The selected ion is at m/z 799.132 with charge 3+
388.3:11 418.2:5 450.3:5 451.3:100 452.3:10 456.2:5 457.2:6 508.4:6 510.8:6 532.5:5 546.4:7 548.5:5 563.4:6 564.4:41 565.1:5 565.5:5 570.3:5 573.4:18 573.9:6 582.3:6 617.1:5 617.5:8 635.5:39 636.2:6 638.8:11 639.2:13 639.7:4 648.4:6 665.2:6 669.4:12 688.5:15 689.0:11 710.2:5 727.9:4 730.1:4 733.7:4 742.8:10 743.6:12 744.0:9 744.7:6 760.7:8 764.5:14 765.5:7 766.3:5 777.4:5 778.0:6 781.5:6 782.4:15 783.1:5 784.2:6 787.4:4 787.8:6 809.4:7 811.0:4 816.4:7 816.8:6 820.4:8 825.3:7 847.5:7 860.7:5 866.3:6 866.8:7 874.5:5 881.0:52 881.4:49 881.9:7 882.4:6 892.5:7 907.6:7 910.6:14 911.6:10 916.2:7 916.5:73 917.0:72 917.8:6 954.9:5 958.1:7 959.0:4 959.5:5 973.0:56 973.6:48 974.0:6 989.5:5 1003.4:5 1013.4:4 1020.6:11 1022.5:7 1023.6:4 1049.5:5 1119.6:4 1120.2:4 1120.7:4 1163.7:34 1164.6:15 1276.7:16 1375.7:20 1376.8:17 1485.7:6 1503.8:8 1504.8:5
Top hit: [TMTpro]-LGGNYGPTVLVQQEALK[TMTpro]
How sure: 0.99
Mods: a TMTpro tag on the N-terminus and a TMTpro tag on K17
Chemical formula: C96[13C]14H181N23[15N]4O31
Theoretical neutral mass: 2394.3768 Da
Cleavages seen: 11 of 16
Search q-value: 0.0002
Protein match: Branched-chain-amino-acid aminotransferase, mitochondrial (BCAT2, O15382)
Position in protein: 230-246
Residues whose order the peaks leave open: N4-Y5, G6-V9
Annotated peaks:
418.2  b1
451.3  y1
452.3  y1 isotope
532.5  b3
546.4  y2-H2O
564.4  y2
573.4  b9-H2O++
582.3  b9++
635.5  y3
639.2  b10++
688.5  b11++
743.6  b12-H2O++
764.5  y4
809.4  b5
874.5  y5-H2O
881.0  b14++
892.5  y5
916.5  b15++
973.0  b16++
1020.6  y6
1119.6  y7
1163.7  b9
1164.6  b9 isotope
1276.7  b10
1375.7  b11
1376.8  b11 isotope
1503.8  b12
1504.8  b12 isotope

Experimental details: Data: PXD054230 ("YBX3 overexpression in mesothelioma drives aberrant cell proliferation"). The origin of the sample is Homo sapiens. Experimental condition: material: cultured cells; mixed conditions: mesothelioma patient-derived cell lines 7T, 8T, 13T and healthy primary control cells. Digestion: trypsin. The measurements used Orbitrap Fusion Lumos as the mass spectrometer and CID for fragmentation. MS2 resolution: low (0.5 m/z tolerance).